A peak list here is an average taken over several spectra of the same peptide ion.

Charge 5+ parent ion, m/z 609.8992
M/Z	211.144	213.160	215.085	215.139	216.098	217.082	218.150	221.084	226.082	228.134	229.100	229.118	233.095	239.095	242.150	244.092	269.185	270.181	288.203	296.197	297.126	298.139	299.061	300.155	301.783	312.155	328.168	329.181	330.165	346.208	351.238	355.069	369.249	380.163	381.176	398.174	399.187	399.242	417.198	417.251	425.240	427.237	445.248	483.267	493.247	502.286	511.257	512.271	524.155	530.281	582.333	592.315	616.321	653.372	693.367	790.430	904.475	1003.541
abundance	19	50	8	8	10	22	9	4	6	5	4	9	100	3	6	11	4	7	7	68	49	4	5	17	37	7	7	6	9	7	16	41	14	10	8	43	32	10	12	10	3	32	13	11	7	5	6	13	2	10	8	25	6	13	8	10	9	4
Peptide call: TDLSLLNELQQHC(cam)DFPMVNHAVHQAK
Confidence: near certain
Molecular formula: C131H205N39O41S2 | Explained intensity: 22% | Backbone bonds with an ion: 13 of 25 | Protein: Glycogen phosphorylase (glgP, P0AC86) | Protein positions: 495-520
Ion assignments:
217.082 b2
218.150 y2
312.155 b3-H2O
328.168 int PMV
329.181 y3-NH3
330.165 b3
346.208 y3
399.187 b4-H2O
417.198 b4
483.267 y4
502.286 a5
512.271 b5-H2O
530.281 b5
582.333 y5
616.321 y11++
653.372 y6
790.430 y7
904.475 y8
1003.541 y9

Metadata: Species sampled: Escherichia coli. Precursor fragmentation: HCD.